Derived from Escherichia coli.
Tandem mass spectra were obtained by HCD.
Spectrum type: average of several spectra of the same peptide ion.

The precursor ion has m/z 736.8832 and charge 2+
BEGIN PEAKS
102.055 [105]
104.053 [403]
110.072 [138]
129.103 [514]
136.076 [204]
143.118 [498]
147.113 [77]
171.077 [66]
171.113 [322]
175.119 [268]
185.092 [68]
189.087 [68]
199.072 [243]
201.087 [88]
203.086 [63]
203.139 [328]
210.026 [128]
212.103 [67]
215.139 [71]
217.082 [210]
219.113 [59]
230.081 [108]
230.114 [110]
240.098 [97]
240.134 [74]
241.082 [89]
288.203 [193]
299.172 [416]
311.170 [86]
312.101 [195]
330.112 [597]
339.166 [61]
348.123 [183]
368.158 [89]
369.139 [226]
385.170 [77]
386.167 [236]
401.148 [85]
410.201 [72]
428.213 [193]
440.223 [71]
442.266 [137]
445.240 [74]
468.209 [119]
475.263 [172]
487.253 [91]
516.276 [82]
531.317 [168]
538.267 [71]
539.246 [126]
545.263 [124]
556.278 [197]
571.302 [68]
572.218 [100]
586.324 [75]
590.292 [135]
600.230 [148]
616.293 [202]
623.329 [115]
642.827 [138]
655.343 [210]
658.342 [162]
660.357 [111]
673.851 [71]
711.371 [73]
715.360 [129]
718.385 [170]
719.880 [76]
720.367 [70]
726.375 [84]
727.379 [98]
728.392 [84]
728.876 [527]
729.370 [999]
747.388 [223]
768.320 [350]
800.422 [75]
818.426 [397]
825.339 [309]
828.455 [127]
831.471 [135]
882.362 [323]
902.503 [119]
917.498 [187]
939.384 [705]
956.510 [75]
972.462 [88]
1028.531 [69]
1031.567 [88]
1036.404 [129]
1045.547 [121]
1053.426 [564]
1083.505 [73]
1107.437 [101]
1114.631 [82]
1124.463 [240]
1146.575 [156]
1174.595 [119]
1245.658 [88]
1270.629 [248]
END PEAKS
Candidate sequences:
1. AVQEQVASEKAELA, 0.99
Chemical formula: C62H105N17O24
Explained intensity: 34%
Bond coverage: 10 of 13
From protein: Phosphoenolpyruvate-protein phosphotransferase (ptsI, P08839)
Peak labels:
102.06	immonium E
143.12	a2
171.11	b2
203.14	y2
299.17	b3
368.16	int. QEQ-H2O
386.17	int. QEQ
410.20	b4-H2O
428.21	b4
442.27	int. KAEL
531.32	y5
538.27	b5-H2O
539.25	b5-NH3
556.28	b5
571.30	b11++
642.83	y12-H2O++
655.34	b6
660.36	y6
726.38	b7
729.37	y7-H2O
747.39	y7
800.42	y8-H2O
818.43	y8
917.50	y9
1028.53	y10-NH3
1045.55	y10
1174.60	y11
1270.63	b12